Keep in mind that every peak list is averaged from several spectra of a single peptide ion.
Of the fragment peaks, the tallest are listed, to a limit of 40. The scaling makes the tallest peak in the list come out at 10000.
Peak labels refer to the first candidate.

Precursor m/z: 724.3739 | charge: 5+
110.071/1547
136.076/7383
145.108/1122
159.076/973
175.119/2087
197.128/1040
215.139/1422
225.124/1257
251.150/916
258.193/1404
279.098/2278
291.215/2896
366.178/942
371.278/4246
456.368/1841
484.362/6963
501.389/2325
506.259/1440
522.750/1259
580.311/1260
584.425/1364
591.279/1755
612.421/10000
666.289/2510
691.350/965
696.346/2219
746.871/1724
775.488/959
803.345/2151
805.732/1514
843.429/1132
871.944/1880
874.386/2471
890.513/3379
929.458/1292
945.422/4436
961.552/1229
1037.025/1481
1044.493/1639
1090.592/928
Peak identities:
* 175.119 = y1 +R
* 225.124 = y3(2+) +HH
* 506.259 = y4 +G
* 666.289 = y5 +C(cam)
* 803.345 = y6 +H
* 874.386 = y7 +A
* 945.422 = y8 +A
* 1044.493 = y9 +V
* 522.750 = y9(2+)
* 591.279 = y10(2+) +H
* 696.346 = y12(2+) +PL
* 746.871 = y13(2+) +T
* 871.944 = y15(2+) +HL
* 929.458 = y16(2+) +D
* 691.350 = y18(3+) +TL
* 805.732 = y21(3+) +DDI
* 843.429 = y22(3+) +I
* 258.193 = b1 +(itraq4)-L
* 371.278 = b2 +L
* 484.362 = b3 +L
* 612.421 = b4 +Q
* 775.488 = b5 +Y
* 890.513 = b6 +D
* 961.552 = b7 +A
* 1090.592 = b8 +E
* 456.368 = a3
* 584.425 = a4
* 197.128 = int(IT-18)
* 215.139 = int(IT)
* 251.150 = int(HL)
* 279.098 = int(YD)
* 366.178 = int(LDH)
* 110.071 = imm. H
* 136.076 = imm. Y
* 145.108 = cleaved tag
Leading candidate: (itraq4)-LLLQYDAEIDDITLDHLTPLHVAAHC(cam)GHHR
Match confidence: almost certain
Share of listed intensity explained: 90%

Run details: Organism(s): Plasmodium falciparum. Fragmentation by HCD.